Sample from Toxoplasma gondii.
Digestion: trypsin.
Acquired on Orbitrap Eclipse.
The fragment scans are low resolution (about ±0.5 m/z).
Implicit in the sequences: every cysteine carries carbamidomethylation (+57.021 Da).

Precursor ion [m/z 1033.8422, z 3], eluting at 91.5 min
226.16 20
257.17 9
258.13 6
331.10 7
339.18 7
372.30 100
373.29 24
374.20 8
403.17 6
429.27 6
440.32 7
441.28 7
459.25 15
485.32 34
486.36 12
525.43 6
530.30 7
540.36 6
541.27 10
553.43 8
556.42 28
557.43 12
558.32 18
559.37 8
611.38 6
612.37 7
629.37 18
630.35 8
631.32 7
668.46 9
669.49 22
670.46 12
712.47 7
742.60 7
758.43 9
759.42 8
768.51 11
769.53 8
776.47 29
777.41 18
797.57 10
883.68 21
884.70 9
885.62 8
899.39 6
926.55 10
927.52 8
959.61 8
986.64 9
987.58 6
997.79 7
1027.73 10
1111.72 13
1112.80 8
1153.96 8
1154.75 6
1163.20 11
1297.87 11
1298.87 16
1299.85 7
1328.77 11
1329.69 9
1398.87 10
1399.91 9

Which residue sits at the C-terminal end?
Lysine [K].

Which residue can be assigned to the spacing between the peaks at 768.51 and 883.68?
It works out to 115.17, which fits aspartate (D) (residue mass 115.03).

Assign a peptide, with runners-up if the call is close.
SDQQVAM[+15.9949]PLTQIDEETGEDIDVIALPQK
Certainty: 0.99

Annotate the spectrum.
372.30 [y3]; 485.32 [y4]; 556.42 [y5]; 669.49 [y6]; 768.51 [y7]; 883.68 [y8]; 1111.72 [y10]; 1297.87 [y12]; 1398.87 [y13]; 331.10 [b3]; 459.25 [b4]; 558.32 [b5]; 629.37 [b6]; 776.47 [b7]; 1328.77 [b12]; 257.17 [y2-H2O]; 441.28 [b4-H2O]; 540.36 [b5-H2O]; 541.27 [b5-NH3]; 611.38 [b6-H2O]; 612.37 [b6-NH3]; 758.43 [b7-H2O]; 530.30 [a5]; 373.29 [y3 13C]; 486.36 [y4 13C]; 557.43 [y5 13C]; 559.37 [b5 13C]; 630.35 [b6 13C]; 670.46 [y6 13C]; 777.41 [b7 13C]; 884.70 [y8 13C]; 1112.80 [y10 13C]; 1329.69 [b12 13C]; 1399.91 [y13 13C]

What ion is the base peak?
m/z 372.30: y3, the last 3 residues (PQK), charge 1+.

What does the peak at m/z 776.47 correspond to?
Assignment for m/z 776.47: b7, i.e. the first 7 residues (SDQQVAM), charge 1+.